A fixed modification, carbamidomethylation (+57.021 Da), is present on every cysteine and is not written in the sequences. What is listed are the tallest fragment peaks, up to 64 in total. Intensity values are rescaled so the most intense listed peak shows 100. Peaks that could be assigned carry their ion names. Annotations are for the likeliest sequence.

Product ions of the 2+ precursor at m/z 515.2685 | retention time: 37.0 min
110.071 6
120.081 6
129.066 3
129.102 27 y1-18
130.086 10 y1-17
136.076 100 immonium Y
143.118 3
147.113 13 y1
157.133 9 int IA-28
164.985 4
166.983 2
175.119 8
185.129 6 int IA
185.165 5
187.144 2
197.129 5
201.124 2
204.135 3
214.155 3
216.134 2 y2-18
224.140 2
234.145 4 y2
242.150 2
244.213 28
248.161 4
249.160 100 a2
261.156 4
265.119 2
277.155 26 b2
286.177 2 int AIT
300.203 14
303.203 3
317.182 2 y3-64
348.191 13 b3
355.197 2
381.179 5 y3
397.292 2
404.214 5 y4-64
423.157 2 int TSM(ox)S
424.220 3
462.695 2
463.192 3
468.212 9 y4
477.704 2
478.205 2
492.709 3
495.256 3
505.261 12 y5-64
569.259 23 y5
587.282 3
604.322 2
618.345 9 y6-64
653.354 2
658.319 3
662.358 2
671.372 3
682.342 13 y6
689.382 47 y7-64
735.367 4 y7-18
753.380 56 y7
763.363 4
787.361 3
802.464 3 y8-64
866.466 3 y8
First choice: YIAITSM(ox)SK - very strong
Elemental formula: C45H76N10O15S; Explained intensity: 77%; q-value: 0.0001; From protein: PCI domain containing protein (EHI_174890, C4LZL4); Organism: Entamoeba histolytica; Precursor neutral mass: 1028.522 Da; Order not fixed by the main ion series: none

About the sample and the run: Species sampled: Entamoeba histolytica HM-1:IMSS. The study asks which proteins bind the Rho small GTPase EhRacM, a negative regulator of macropinocytosis in Entamoeba histolytica. HA-tagged EhRacM and an empty HA vector (mock) were expressed in trophozoites, crosslinked, and immunoprecipitated with anti-HA. Three independent co-IP pairs were analysed by shotgun proteomics. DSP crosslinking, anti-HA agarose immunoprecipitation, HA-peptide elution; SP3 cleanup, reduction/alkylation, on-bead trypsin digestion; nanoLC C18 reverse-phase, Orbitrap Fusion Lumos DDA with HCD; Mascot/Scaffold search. Sample details: strain: HM-1:IMSS; material: trophozoites; genotype: empty vector (pEhEx-HA mock); treatment: DSP crosslinking; medium: BIS medium; extract: anti-HA co-immunoprecipitation eluate. Digestion: trypsin. The experiment used Orbitrap Fusion Lumos as its mass spectrometer.